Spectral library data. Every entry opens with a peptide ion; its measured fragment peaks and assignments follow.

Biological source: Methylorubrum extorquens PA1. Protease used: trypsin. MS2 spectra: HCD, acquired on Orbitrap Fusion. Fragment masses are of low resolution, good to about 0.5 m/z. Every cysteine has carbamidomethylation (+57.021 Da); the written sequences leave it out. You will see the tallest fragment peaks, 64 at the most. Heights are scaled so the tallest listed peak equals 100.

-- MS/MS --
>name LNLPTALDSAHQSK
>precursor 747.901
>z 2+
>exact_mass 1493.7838
117.1 9;
175.1 11;
200.1 14 [a2];
211.1 9 [b2-NH3];
228.1 100 [b2];
260.1 16;
270.0 9;
276.2 15;
300.5 9;
324.4 12 [b3-NH3];
331.1 8;
341.2 14 [b3];
350.3 14;
383.4 7;
400.4 6;
421.4 21 [b4-NH3];
449.7 15;
451.9 11;
499.4 12 [y4];
520.4 7 [y10-H2O++];
524.5 9;
534.5 21;
552.8 10;
569.3 12;
570.4 9;
573.3 11;
577.9 83 [y11++];
579.0 20;
593.5 7 [b6-NH3];
616.8 9;
618.0 11;
622.9 11;
626.4 8;
627.5 14;
629.4 9;
634.4 33 [y12++];
635.1 23;
638.2 7;
648.6 12;
652.0 12;
657.5 16 [y6];
663.9 11;
673.8 7;
678.2 7;
692.2 10;
704.6 13;
712.3 11;
718.2 7;
730.4 13;
739.4 9;
772.4 27 [y7];
786.4 9;
841.5 9;
844.5 11;
868.1 8;
885.5 11 [y8];
898.6 17;
922.2 7;
929.9 7;
956.6 17 [y9];
1034.6 8;
1045.6 9;
1057.5 7 [y10];
1154.7 30 [y11]
Est. probability: 0.99

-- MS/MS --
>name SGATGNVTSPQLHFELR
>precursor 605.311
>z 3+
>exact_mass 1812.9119
119.9 15 [imm F];
136.1 22;
138.1 14;
144.9 24;
171.1 21;
173.1 14;
175.1 14 [y1];
187.0 19;
201.1 19;
209.1 17 [y3++];
217.2 16;
288.1 15 [y2];
299.3 18;
317.1 16 [b4];
320.3 15;
344.1 17;
347.3 15 [y8+++];
355.2 15;
413.6 16;
431.4 17;
438.3 15;
445.4 17;
453.1 14;
455.9 16;
463.8 24;
515.6 14;
520.3 100 [y8++];
520.9 45;
543.6 15;
549.7 14;
564.0 60 [y9++];
564.7 14;
569.8 15;
576.5 29 [y16+++];
577.6 21;
596.4 16;
599.4 93 [prec-H2O+++];
614.4 29 [y10++];
621.7 14;
628.8 24;
629.4 27;
654.7 25;
663.9 52 [y11++];
664.7 15;
669.0 16;
675.6 17;
681.4 25;
685.8 32;
689.5 26;
697.5 16;
701.4 24 [y5];
731.7 19;
740.8 20;
749.8 43 [y13++];
760.8 22;
768.4 21;
781.9 21;
793.7 20;
803.4 16;
862.2 17;
889.4 23;
949.9 17;
1039.7 27 [y8];
1227.7 18 [y10]
Est. probability: 0.99